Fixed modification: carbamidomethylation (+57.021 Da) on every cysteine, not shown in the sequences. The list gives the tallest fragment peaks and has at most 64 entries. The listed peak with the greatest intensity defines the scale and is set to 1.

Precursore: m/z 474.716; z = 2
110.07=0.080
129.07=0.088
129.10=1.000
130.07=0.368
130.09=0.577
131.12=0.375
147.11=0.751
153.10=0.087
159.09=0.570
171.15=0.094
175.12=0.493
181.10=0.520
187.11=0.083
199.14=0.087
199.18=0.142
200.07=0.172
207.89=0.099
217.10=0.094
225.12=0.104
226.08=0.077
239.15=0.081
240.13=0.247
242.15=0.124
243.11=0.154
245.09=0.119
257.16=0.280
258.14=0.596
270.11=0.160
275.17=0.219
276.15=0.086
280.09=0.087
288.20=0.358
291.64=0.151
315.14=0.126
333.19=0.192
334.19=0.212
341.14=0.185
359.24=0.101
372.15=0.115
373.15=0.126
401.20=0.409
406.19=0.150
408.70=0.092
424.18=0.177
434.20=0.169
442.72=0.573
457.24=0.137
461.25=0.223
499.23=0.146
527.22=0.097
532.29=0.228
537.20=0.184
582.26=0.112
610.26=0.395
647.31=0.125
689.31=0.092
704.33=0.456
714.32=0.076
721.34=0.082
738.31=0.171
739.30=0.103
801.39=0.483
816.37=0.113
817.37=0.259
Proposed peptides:
1. M(ox)PGDAWQK (99%)
PTMs: oxidation on M1
Calculated monoisotopic mass: 947.4171 Da
Backbone bonds with an ion: 7 of 7
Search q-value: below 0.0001
Precursor neutral mass: 947.417 Da
Order not fixed by the main ion series: none
Ion assignments: y1-H2O = 129.10, y1-NH3 = 130.09, y1 = 147.11, imm(W) = 159.09, b2-CH4SO = 181.10, a2 = 217.10, b2 = 245.09, y2-H2O = 257.16, y2-NH3 = 258.14, int(PGD) = 270.11, y2 = 275.17, int(PGDA) = 341.14, y7²⁺ = 401.20, b5-CH4SO = 424.18, p-CH4SO²⁺ = 442.72, y3 = 461.25, int(PGDAW) = 527.22, y4 = 532.29, b6-CH4SO = 610.26, y5 = 647.31, y6 = 704.33, b7-CH4SO = 738.31, y7 = 801.39

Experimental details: Protease: trypsin. Spectra from Q Exactive, fragmentation method HCD.